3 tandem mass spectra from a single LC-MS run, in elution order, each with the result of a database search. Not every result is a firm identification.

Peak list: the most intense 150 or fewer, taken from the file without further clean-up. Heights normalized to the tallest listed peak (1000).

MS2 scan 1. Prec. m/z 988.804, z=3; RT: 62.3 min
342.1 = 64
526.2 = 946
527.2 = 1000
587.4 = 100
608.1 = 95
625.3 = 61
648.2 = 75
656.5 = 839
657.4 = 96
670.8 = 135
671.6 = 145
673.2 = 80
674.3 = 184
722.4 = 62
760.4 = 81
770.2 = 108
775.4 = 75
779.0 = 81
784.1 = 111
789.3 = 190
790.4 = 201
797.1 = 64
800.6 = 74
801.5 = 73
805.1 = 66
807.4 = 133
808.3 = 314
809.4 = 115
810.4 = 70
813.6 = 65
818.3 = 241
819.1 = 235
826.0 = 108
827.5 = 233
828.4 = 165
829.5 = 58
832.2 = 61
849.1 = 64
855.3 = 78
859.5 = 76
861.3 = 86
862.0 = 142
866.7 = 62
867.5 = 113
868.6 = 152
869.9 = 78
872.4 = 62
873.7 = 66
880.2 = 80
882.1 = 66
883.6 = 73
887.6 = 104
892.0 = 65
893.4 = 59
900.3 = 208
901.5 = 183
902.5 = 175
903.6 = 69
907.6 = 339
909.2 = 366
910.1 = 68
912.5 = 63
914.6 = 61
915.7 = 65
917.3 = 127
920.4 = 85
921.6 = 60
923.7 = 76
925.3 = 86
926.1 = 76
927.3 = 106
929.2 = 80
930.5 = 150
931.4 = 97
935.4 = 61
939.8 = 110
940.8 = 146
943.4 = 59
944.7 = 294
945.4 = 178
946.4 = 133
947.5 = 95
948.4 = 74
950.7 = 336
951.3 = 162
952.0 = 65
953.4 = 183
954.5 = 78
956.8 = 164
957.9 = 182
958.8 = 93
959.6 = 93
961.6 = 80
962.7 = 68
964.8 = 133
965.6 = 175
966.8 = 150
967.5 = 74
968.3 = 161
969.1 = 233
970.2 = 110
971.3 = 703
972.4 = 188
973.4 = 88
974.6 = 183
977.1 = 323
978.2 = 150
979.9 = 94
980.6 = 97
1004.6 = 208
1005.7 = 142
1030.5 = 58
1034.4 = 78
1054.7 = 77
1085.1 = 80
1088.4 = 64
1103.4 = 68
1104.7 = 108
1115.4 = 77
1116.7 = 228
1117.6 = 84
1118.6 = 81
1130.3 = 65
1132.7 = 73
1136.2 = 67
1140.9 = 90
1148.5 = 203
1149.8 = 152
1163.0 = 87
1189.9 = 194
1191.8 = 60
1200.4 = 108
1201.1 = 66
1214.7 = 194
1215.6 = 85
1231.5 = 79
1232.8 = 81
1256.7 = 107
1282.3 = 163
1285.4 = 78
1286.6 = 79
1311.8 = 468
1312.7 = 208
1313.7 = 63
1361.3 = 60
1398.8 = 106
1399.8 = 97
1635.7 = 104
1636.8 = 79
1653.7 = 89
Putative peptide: DEGTYTC[Carbamidomethyl]ALHHSGHSPPISSQN[Deamidated]VTVLR (0.85); DEGTYTC[Carbamidomethyl]ALHHSGHSPPISSQ[Deamidated]NVTVLR (0.15)
The fragments leave the site open.
Formula: C125H194N38O44S
Calculated mass: 2963.3832 Da
Ions assigned for the leading candidate:
587.4  y5
608.1  y11²⁺
656.5  y12²⁺
784.1  b14²⁺
797.1  y15²⁺
818.3  b15-H2O²⁺
827.5  b15²⁺
907.6  y25³⁺
909.2  y17²⁺
950.7  y26³⁺
1004.6  y9
1005.7  y9 M+1
1148.5  b10
1149.8  y21²⁺
1200.4  y22²⁺
1214.7  y11
1215.6  y11 M+1
1311.8  y12
1312.7  y12 M+1
1398.8  y13
1399.8  y13 M+1
1635.7  b15-H2O
1636.8  b15-H2O M+1
1653.7  b15

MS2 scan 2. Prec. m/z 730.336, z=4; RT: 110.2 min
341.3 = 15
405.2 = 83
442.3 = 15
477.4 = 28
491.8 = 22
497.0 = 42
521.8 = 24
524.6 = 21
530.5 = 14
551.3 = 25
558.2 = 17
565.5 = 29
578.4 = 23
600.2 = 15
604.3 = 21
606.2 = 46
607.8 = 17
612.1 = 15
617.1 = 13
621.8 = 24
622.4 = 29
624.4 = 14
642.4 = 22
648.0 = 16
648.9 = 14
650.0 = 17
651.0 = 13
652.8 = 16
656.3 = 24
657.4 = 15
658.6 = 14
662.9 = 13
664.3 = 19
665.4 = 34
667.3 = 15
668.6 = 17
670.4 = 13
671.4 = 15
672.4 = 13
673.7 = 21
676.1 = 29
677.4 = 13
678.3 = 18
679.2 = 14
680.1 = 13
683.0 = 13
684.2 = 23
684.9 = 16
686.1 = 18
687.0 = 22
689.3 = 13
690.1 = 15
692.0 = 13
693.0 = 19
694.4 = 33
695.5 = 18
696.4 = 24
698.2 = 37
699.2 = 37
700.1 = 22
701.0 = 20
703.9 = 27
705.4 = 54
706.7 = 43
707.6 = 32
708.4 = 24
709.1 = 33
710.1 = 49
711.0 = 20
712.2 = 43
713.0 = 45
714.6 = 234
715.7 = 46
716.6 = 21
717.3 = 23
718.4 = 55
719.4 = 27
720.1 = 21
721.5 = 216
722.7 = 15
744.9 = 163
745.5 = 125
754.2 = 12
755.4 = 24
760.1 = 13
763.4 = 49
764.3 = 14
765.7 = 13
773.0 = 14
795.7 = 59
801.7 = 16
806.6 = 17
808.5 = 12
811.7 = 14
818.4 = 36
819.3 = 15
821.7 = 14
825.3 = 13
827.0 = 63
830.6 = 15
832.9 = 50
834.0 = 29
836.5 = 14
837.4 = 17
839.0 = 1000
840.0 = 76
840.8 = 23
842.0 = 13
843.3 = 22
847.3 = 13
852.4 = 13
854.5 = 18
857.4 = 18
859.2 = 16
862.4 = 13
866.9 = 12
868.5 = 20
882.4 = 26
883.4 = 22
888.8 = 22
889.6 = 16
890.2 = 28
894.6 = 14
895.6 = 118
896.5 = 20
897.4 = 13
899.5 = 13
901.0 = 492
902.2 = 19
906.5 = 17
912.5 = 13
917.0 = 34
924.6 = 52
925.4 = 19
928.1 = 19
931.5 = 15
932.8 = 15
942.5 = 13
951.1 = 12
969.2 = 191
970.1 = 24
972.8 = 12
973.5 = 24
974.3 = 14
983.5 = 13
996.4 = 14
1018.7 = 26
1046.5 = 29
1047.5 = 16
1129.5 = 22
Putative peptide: M[Oxidation]AWPEDHVFISTPSFN[Deamidated]YTGRDFQR (0.80); M[Oxidation]AWPEDHVFISTPSFNYTGRDFQ[Deamidated]R (0.10)
The fragments leave the site open.
Ions assigned for the leading candidate:
405.2  b3
721.5  y5
744.9  y12²⁺
839.0  y14²⁺ or y21³⁺
895.6  y15²⁺
901.0  y22³⁺
969.2  y16²⁺
1129.5  b9

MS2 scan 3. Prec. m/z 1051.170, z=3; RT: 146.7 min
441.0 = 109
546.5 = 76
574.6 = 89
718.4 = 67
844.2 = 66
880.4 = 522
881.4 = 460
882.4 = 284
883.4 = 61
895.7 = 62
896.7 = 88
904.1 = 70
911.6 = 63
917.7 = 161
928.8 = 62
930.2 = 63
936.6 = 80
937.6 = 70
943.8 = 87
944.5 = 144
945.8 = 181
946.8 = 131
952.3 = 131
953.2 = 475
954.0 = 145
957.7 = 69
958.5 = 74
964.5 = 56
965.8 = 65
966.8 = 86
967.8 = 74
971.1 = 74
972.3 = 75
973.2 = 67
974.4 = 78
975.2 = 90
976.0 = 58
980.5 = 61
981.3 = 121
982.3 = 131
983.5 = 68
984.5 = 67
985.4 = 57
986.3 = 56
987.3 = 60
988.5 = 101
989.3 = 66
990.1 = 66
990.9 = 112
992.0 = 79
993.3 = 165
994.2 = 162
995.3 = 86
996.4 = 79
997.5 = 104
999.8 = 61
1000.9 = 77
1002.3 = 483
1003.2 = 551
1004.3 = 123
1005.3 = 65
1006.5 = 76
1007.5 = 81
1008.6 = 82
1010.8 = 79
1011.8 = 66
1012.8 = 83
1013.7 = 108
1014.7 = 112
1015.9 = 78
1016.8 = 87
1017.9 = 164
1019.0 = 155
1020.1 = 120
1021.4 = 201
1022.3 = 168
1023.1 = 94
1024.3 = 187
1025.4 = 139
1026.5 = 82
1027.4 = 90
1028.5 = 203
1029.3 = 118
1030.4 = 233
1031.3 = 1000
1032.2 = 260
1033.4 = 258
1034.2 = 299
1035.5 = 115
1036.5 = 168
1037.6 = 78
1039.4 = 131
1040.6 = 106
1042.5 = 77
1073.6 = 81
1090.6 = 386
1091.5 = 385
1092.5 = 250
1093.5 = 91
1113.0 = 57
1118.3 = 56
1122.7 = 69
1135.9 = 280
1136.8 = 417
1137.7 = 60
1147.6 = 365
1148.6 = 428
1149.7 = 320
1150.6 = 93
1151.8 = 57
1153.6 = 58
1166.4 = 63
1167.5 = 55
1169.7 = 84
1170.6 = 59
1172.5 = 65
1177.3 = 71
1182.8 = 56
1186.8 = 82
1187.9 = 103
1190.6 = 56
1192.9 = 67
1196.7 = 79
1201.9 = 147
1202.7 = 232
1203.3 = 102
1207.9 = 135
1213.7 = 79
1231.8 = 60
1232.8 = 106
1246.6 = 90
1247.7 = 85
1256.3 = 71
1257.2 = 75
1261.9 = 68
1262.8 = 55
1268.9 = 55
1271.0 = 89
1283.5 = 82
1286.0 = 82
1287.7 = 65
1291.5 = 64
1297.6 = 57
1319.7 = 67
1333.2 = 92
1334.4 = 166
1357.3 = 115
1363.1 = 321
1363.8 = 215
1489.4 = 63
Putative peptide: AVIFFGDQEHPN[Deamidated]VTEFAVGPLPGPC[Carbamidomethyl]YMR via the M+2 peak (0.65); AVIFFGDQ[Deamidated]EHPNVTEFAVGPLPGPC[Carbamidomethyl]YMR via the M+2 peak (0.10)
Ions assigned for the leading candidate:
880.4  y7
993.3  y8 or b18-H2O²⁺
1002.3  b18²⁺
1003.2  y18²⁺
1007.5  b9
1090.6  y9
1135.9  b21²⁺
1136.8  y20²⁺
1147.6  y10
1246.6  y11
1247.7  y11 M+1

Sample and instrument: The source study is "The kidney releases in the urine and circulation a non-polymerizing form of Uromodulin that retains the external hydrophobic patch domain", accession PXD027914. The sample material stems from Homo sapiens. Protein cleavage by trypsin. Note that fragmentation was by CID. Fragment m/z values are accurate only to about 0.5.